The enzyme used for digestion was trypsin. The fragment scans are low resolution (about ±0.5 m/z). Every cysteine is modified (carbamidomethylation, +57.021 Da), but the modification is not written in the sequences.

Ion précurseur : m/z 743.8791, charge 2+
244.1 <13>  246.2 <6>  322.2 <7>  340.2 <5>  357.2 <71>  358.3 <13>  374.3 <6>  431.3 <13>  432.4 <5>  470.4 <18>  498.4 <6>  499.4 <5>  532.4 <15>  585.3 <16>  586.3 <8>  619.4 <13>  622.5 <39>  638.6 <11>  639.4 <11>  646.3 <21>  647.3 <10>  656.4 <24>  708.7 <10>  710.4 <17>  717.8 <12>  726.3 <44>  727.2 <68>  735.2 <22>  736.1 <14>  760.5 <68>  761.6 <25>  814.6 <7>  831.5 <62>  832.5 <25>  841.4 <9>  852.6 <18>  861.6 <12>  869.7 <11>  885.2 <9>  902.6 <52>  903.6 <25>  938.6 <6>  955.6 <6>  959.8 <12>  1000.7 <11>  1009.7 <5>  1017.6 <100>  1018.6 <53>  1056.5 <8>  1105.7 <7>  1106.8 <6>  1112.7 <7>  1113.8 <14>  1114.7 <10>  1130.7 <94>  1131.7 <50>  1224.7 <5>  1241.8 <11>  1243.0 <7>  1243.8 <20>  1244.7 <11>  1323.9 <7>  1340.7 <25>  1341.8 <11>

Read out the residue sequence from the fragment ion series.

For precursor m/z 743.8791 and charge 2+: neutral mass 1485.744 Da.

Stepping through the y ions from the C-terminus, beginning from water plus a proton (19.018):
y2 246.2: +227.2 = possibly A + R, or K/Q + V, or L/I + N (order not shown)
y? 374.3: +128.1 = possibly K/Q, or A + G (order not shown)
y? 431.3: +57.0 = G
y? 532.4: +101.1 = T
y? 646.3: +113.9 = N
y? 760.5: +114.2 = N
y? 831.5: +71.0 = A
y? 902.6: +71.1 = A
y? 1017.6: +115.0 = D
y? 1130.7: +113.1 = L/I
y? 1243.8: +113.1 = L/I
Mass difference, last y ion to MH+: 243.0 = possibly D + K/Q, or E + N, or G + W, or R + S (order not shown)

b ions, from the N-terminus, starting at a proton (1.007):
b2 244.1: +243.1 = possibly D + K/Q, or E + N, or G + W, or R + S (order not shown)
b3 357.2: +113.1 = L/I
b4 470.4: +113.2 = L/I
b5 585.3: +114.9 = D
b6 656.4: +71.1 = A
b8 841.4: +185.0 = possibly A + N, or G + K/Q (order not shown)
b9 955.6: +114.2 = N
b10 1056.5: +100.9 = T
b? 1241.8: +185.3 = possibly A + N, or G + K/Q (order not shown)
b? 1340.7: +98.9 = V
What remains between the final b ion and the whole peptide (MH+, less water)? 128.0 = K/Q

Sequence with mass gaps: {243.1}LLDAANNTG{128.1}V(K/Q). Read L as L or I.

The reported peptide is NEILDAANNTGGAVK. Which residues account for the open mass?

- NE: calculated 243.086, observed 243.1
- GA: calculated 128.059, observed 128.1
The peptide's calculated mass is 1485.742 Da.

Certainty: 99%
Peak labels:
244.1 b(2)
246.2 y(2)
340.2 b(3)-NH3
357.2 b(3)
358.3 b(3) M+1
374.3 y(4)
431.3 y(5)
432.4 y(5) M+1
470.4 b(4)
532.4 y(6)
585.3 b(5)
586.3 b(5) M+1
622.5 y(13)++
646.3 y(7)
647.3 y(7) M+1
656.4 b(6)
710.4 b(7)-NH3
735.2 precursor-H2O++
760.5 y(8)
761.6 y(8) M+1
814.6 y(9)-NH3
831.5 y(9)
832.5 y(9) M+1
841.4 b(8)
902.6 y(10)
903.6 y(10) M+1
938.6 b(9)-NH3
955.6 b(9)
1017.6 y(11)
1018.6 y(11) M+1
1056.5 b(10)
1112.7 y(12)-H2O
1130.7 y(12)
1131.7 y(12) M+1
1224.7 b(13)-NH3
1241.8 b(13)
1243.8 y(13)
1244.7 y(13) M+1
1340.7 b(14)
1341.8 b(14) M+1